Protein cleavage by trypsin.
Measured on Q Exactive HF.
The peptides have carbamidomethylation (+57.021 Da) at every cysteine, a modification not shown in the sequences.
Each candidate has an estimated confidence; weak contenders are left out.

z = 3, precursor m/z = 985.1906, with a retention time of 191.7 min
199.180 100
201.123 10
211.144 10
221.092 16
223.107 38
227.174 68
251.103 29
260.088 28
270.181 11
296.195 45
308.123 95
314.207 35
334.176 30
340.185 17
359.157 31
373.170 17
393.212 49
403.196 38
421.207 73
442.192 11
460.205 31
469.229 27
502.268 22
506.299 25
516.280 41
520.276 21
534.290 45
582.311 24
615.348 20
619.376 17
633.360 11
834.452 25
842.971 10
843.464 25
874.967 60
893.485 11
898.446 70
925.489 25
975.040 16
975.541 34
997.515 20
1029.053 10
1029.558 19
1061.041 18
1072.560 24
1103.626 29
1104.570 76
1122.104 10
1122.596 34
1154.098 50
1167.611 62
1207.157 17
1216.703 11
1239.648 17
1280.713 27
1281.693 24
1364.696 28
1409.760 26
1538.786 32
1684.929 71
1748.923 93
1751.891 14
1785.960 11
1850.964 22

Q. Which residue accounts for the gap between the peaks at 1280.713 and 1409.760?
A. Observed 129.047, residue mass 129.043, matched to glutamate (E).

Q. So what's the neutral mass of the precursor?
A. 2952.550 Da, found by subtracting 1.00728 from the m/z and multiplying the difference by 3.

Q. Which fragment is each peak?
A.
mz,ion
421.207,y6 2+
898.446,y7
997.515,y8
1167.611,y10
1280.713,y11
1409.760,y12
1538.786,y13
1748.923,y15
874.967,y15 2+
925.489,y16 2+
975.040,y17 2+
1061.041,y19 2+
1104.570,y20 2+
1154.098,y21 2+
227.174,b2
314.207,b3
534.290,b5
393.212,y3-CH4SO
834.452,y7-CH4SO
1103.626,y10-CH4SO
1216.703,y11-CH4SO
1684.929,y15-CH4SO
842.971,y15-CH4SO 2+
893.485,y16-CH4SO 2+
1029.053,y19-CH4SO 2+
1072.560,y20-CH4SO 2+
1122.104,y21-CH4SO 2+
296.195,b3-H2O
516.280,b5-H2O
199.180,a2
506.299,a5
201.123,internal IS
211.144,internal PI
221.092,internal YG
223.107,internal SY-CO
251.103,internal SY
260.088,internal SGD
270.181,internal GIV
308.123,internal SYG
334.176,internal YGI
340.185,internal PIE
359.157,internal VSGD
373.170,internal GDVT
469.229,internal PIEE
582.311,internal PIEEI
975.541,y17 2+ isotope
1029.558,y19-CH4SO 2+ isotope

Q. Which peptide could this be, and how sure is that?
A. LISYGIVSGDVTPIEEIGLVGVREM[+15.9949]YK, very high